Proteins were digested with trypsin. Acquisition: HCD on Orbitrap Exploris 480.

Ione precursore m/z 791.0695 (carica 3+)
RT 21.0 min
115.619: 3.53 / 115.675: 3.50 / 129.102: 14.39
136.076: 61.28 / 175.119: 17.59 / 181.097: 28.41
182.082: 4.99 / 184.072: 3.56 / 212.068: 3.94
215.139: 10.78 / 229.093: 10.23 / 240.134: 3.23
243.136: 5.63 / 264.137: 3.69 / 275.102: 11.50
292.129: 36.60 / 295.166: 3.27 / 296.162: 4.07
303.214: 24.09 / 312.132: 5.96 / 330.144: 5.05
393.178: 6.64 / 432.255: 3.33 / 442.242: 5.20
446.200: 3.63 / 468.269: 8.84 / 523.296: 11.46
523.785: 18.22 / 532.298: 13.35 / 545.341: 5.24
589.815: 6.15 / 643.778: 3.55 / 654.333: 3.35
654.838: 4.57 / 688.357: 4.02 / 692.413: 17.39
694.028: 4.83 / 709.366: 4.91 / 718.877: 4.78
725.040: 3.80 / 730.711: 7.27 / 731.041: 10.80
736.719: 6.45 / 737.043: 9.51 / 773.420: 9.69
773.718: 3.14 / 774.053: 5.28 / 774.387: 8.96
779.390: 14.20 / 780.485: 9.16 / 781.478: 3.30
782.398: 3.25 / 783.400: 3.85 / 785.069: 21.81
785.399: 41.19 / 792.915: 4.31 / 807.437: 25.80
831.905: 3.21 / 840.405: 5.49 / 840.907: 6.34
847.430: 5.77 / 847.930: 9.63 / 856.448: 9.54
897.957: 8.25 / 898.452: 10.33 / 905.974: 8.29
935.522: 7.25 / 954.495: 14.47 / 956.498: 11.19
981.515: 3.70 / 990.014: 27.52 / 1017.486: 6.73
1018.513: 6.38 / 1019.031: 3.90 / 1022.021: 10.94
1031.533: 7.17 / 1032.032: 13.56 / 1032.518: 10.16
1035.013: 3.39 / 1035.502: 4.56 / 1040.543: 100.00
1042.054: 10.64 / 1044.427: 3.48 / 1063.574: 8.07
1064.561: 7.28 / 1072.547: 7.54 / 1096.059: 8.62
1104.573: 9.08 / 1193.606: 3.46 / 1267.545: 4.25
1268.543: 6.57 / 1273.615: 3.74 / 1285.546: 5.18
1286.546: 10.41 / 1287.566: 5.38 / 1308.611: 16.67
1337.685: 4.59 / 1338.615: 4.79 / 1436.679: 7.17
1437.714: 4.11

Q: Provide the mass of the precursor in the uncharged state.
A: The expression (m/z − 1.00728) × 3 evaluates to 2370.187 Da.

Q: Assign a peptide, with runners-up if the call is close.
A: YQTALTRTEEDQKDFLEKR
Probability correct: 0.99
Other candidates: none

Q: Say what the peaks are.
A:
136.076 imm Y
175.119 y1+
215.139 int(LT)
243.136 int(LE)
264.137 a2+
275.102 b2-NH3+
292.129 b2+
303.214 y2+
393.178 b3+
432.255 y3+
446.200 b4-H2O+
468.269 y7++
523.296 y8-H2O++
523.785 y8-NH3++
532.298 y8++
545.341 y4+
589.815 y9++
654.333 y10++
654.838 y10++ iso1
692.413 y5+
694.028 y17+++
736.719 y18+++
785.069 parent-H2O+++
785.399 parent-NH3+++
807.437 y6+
840.405 b14++
840.907 b14++ iso1
847.430 y13++
847.930 y13++ iso1
897.957 y14++
898.452 y14++ iso1
935.522 y7+
954.495 y15++
981.515 y16-NH3++
990.014 y16++
1031.533 y17-H2O++
1032.032 y17-NH3++
1035.013 b17++
1040.543 y17++
1063.574 y8+
1096.059 y18-NH3++
1104.573 y18++
1308.611 b11+
1436.679 b12+